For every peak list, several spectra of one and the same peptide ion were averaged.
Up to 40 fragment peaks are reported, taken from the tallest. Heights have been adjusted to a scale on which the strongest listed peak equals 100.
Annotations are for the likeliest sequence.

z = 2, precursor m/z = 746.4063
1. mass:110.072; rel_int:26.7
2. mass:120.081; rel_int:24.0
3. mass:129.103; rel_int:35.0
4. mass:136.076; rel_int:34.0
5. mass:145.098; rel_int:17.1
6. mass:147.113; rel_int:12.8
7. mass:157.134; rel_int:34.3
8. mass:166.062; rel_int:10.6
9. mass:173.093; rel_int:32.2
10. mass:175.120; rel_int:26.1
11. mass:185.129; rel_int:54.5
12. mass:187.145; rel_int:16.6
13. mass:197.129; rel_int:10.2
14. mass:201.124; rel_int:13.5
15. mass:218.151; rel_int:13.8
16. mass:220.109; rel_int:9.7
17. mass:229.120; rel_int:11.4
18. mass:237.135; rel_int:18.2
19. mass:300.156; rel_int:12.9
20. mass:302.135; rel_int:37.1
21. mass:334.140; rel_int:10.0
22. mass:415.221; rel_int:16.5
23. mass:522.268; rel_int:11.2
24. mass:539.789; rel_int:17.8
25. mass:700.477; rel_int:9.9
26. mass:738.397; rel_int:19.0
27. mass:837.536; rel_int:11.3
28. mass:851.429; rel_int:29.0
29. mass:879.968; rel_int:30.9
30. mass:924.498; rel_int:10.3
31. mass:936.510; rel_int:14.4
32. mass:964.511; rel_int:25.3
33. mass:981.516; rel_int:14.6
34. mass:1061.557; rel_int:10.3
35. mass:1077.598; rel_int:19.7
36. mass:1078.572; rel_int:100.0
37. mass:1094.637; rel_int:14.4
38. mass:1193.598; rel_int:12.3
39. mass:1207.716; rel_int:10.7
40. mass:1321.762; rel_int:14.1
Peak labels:
| m/z | ion |
|---|---|
| 147.11 | y1 |
| 522.27 | y4 |
| 851.43 | y7 |
| 964.51 | y8 |
| 1077.60 | y9 |
| 173.09 | b2 |
| 302.14 | b3 |
| 415.22 | b4 |
| 129.10 | y1-H2O |
| 145.10 | a2 |
| 120.08 | imm F |
Proposed sequence: TAELLITLDNFNK
Est. probability: 99%
Close rivals: none
Mods: none
Formula: C67H110N16O22
Matched intensity: 31%
Bond coverage: 7 of 12

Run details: Taxonomy: Escherichia coli. The technique used to fragment the peptides was HCD.